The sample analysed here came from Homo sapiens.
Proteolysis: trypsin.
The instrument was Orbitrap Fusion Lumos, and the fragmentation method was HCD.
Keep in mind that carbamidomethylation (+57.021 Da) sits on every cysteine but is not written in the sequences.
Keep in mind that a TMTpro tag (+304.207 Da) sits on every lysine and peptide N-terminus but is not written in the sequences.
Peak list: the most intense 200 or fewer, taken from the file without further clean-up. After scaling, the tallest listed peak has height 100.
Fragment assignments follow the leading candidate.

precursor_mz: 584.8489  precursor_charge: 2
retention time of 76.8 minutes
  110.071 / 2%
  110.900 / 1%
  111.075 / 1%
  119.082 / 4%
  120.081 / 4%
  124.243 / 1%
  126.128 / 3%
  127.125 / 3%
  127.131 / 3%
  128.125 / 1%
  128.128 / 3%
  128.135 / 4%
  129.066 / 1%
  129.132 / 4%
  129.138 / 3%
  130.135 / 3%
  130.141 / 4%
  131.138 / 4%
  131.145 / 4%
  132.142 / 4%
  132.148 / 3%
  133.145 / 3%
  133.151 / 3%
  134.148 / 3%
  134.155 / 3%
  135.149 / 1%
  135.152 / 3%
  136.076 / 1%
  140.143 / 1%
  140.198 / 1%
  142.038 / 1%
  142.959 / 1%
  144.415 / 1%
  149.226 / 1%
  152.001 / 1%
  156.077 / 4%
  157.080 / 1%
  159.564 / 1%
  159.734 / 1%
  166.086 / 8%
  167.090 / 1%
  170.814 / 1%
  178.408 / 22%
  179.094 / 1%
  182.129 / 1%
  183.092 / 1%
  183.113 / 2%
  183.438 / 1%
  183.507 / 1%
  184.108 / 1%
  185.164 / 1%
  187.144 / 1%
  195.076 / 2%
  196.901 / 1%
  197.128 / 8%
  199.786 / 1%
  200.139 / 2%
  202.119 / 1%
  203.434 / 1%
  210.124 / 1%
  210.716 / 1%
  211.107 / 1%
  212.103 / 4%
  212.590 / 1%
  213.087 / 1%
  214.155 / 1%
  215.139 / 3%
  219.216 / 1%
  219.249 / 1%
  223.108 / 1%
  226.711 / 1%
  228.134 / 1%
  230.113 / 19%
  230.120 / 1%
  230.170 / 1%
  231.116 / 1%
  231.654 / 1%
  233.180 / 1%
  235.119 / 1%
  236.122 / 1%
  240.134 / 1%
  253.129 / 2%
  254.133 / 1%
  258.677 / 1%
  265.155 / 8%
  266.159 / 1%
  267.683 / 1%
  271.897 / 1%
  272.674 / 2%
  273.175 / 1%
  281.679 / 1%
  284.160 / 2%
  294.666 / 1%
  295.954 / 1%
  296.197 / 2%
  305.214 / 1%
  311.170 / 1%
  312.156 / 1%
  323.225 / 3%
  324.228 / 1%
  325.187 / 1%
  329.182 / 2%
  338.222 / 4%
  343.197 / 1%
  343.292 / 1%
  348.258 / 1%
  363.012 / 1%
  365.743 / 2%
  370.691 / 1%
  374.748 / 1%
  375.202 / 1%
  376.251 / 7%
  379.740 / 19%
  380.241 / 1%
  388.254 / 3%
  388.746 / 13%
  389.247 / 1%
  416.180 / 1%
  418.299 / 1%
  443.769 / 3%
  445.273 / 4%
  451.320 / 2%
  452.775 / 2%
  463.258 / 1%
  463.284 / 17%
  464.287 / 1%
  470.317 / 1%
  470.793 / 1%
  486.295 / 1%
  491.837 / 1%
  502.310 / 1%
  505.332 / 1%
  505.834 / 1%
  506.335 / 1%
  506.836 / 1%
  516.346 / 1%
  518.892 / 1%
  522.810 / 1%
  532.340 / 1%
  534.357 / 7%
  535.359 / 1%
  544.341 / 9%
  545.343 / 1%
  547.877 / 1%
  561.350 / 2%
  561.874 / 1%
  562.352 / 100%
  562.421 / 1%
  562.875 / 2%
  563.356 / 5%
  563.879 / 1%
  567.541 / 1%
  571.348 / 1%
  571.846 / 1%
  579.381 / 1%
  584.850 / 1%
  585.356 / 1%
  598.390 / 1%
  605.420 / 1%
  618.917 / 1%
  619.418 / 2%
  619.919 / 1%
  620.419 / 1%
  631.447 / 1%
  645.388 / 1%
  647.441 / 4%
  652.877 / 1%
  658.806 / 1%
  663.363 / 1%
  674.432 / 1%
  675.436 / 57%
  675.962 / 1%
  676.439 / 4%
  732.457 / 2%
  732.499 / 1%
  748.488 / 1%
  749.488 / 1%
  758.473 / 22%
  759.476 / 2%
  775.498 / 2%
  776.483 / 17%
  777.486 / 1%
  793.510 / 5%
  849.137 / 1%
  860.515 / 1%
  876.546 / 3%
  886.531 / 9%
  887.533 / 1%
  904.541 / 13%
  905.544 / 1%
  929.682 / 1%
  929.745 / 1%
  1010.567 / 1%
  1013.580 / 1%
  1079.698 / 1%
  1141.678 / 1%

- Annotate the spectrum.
  166.086 y1 +F; 265.155 y2 +V; 376.251 b1 +A; 463.284 b2 +S; 562.352 b3 +V; 675.436 b4 +I; 776.483 b5 +T; 904.541 b6 +Q; 375.202 y3-H2O; 445.273 b2-H2O; 544.341 b3-H2O; 758.473 b5-H2O; 886.531 b6-H2O; 348.258 a1; 534.357 a3; 647.441 a4; 748.488 a5; 876.546 a6; 584.850 precursor 2+; 187.144 int. IT-CO; 197.128 int. IT-H2O; 200.139 int. QV-CO; 202.119 int. TQ-CO; 212.103 int. TQ-H2O; 215.139 int. IT; 228.134 int. QV; 230.113 int. TQ; 311.170 int. TQV-H2O; 325.187 int. ITQ-H2O; 329.182 int. TQV; 343.197 int. ITQ; 120.081 F immonium; 305.214 tag ion; 126.128 reporter; 127.125 reporter; 127.131 reporter; 128.125 reporter; 128.128 reporter; 128.135 reporter; 129.132 reporter; 129.138 reporter; 130.135 reporter; 130.141 reporter; 131.138 reporter; 131.145 reporter; 132.142 reporter; 132.148 reporter; 133.145 reporter; 133.151 reporter; 134.148 reporter; 134.155 reporter; 135.149 reporter; 135.152 reporter; 167.090 y1 iso1; 231.116 int. TQ iso1; 266.159 y2 iso1; 464.287 b2 iso1; 535.359 a3 iso1; 545.343 b3-H2O iso1; 563.356 b3 iso1; 676.439 b4 iso1; 749.488 a5 iso1; 759.476 b5-H2O iso1; 777.486 b5 iso1; 887.533 b6-H2O iso1; 905.544 b6 iso1

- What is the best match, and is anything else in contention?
  ASVITQVF
Match probability: 0.99

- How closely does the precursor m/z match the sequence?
  The calculated m/z is 584.8485, so the error is +0.7 ppm.

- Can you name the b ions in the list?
  b1, b2, b3, b4, b5 and b6.

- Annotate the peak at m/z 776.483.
  The ion b5 gives the peak at m/z 776.483; it corresponds to the first 5 residues (ASVIT), charge 1+.

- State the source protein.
  Vigilin (HDLBP, Q00341), residues 73 to 80.